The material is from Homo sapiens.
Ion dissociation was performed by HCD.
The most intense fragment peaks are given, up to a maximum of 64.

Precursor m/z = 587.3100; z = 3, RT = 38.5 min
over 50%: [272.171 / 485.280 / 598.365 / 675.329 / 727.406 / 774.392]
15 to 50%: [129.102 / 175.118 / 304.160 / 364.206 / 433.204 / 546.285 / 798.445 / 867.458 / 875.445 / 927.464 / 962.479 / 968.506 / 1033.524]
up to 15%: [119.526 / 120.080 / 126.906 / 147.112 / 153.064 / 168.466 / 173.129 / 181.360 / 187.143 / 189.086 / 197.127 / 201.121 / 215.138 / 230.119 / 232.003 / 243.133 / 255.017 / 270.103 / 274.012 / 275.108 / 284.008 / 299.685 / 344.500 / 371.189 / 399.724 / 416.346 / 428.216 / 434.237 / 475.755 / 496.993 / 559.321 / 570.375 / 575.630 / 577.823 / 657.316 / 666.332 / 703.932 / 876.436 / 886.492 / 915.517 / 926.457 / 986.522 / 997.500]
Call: RTVQIEASTVEIEER
P(correct): 0.99
Also possible: n/a
Modified residues: none | Chemical formula: C73H126N22O28 | Mass error: -1.7 ppm | Explained intensity: 71% | Bond coverage: 11 of 14 | Protein: Septin-2 (SEPTIN2, Q15019) | Residues: 77-91 | Species: Homo sapiens | Neutral mass: 1758.908 Da | Order taken from the database: R1-Q4
Peak assignments:
* 175.118 = y(1)
* 304.160 = y(2)
* 433.204 = y(3)
* 546.285 = y(4)
* 675.329 = y(5)
* 774.392 = y(6)
* 875.445 = y(7)
* 962.479 = y(8)
* 1033.524 = y(9)
* 485.280 = b(4)
* 598.365 = b(5)
* 299.685 = b(5)^2
* 727.406 = b(6)
* 364.206 = b(6)^2
* 798.445 = b(7)
* 399.724 = b(7)^2
* 986.522 = b(9)
* 657.316 = y(5)-18
* 867.458 = b(8)-18
* 434.237 = b(8)-18^2
* 968.506 = b(9)-18
* 173.129 = internal TV-28
* 189.086 = internal ST
* 201.121 = internal TV
* 215.138 = internal IE-28
* 243.133 = internal IE
* 371.189 = internal QIE